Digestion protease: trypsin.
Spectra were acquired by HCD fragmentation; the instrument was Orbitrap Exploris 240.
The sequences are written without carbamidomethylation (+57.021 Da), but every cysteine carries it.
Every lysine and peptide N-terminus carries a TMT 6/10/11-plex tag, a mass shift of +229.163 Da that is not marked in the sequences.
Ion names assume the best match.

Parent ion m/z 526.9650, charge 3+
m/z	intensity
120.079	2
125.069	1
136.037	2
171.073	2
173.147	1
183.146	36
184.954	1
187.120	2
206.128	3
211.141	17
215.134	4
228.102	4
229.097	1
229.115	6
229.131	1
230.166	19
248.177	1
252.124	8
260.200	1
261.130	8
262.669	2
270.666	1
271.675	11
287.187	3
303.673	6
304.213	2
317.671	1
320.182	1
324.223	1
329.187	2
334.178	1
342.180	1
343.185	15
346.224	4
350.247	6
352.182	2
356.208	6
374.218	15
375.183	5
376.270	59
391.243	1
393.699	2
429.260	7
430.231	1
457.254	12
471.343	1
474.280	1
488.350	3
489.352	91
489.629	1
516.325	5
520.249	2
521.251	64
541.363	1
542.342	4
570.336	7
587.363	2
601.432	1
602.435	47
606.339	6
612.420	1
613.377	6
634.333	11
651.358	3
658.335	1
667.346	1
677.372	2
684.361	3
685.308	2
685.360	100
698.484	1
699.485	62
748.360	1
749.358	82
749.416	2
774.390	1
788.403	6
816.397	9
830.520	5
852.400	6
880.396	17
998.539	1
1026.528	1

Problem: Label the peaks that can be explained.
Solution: 376.270 y1+; 489.352 y2+; 602.435 y3+; 699.485 y4+; 350.247 y4++; 830.520 y5+; 287.187 b1+; 374.218 b2+; 521.251 b3+; 634.333 b4+; 749.358 b5+; 880.396 b6+; 471.343 y2-H2O+; 356.208 b2-H2O+; 457.254 b3-CH4SO+; 570.336 b4-CH4SO+; 685.360 b5-CH4SO+; 816.397 b6-CH4SO+; 1026.528 b8-CH4SO+; 346.224 a2+; 606.339 a4+; 852.400 a6+; 183.146 internal-PL-CO; 211.141 internal-PL; 229.097 internal-MP; 229.115 internal-ID; 324.223 internal-PLL; 342.180 internal-MPL; 230.166 intact tag

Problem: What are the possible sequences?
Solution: GSM[+15.9949]IDMPLLK
How sure: 99%

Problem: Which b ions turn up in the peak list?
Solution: b1, b2, b3, b4, b5 and b6.

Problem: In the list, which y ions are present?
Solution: y1, y2, y3, y4 and y5.